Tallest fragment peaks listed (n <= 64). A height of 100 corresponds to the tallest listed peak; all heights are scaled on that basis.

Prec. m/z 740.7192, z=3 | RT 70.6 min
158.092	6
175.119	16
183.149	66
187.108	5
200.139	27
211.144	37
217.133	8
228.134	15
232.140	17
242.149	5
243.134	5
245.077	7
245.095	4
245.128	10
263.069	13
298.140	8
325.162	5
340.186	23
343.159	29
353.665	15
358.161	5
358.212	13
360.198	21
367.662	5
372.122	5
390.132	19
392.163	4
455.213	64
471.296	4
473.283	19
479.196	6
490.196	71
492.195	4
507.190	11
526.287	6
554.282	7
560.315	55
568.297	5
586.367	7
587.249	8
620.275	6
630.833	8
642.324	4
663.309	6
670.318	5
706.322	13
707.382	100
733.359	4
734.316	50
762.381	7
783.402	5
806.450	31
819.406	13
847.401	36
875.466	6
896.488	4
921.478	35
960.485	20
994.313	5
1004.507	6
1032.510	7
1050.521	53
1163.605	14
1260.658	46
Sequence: (cam)-AVDM(ox)PFLLPIEDVFSIQGR
ID confidence: 0.75
Next best: something else (confidence 0.25)
Measured neutral mass: 2219.136 Da
Explained peaks: y6 707.382 | b4 490.196 | internal LP-CO 183.149 | internal PIED 455.213 | y5 560.315 | y9 1050.521 | b6 734.316 | y11 1260.658 | internal LP 211.144 | b7 847.401 | y8 921.478 | y7 806.450 | b3 343.159 | a2 200.139 | internal PIE 340.186 | y3 360.198 | b8 960.485 | y4 473.283 | y2 232.140 | y1 175.119 | b2 228.134 | y10 1163.605 | internal PFL 358.212 | a7 819.406 | a6 706.322 | internal DM(ox) 263.069 | internal DM(ox)PF 507.190 | internal PF 245.128 | internal PF-CO 217.133 | b5 587.249 | y11(2+) 630.833 | y9-H2O 1032.510 | internal PIEDV 554.282 | internal ED 245.077 | y1-NH3 158.092 | internal IE 243.134 | internal IQ 242.149 | internal IED 358.161 | b6-CH4SO 670.318 | b7-CH4SO 783.402 | b8-CH4SO 896.488 | internal M(ox)PF 392.163 | internal PFLL 471.296 | internal M(ox)P 245.095

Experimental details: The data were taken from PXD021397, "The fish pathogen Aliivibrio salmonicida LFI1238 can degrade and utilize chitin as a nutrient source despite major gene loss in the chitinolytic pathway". The sample derives from Aliivibrio salmonicida LFI1238. Sample conditions: strain: LFI1238; medium: minimal medium with 1% beta-chitin as sole carbon source; time: mid-exponential phase. Digested with trypsin. Mass spectrometer Q Exactive, fragmentation HCD.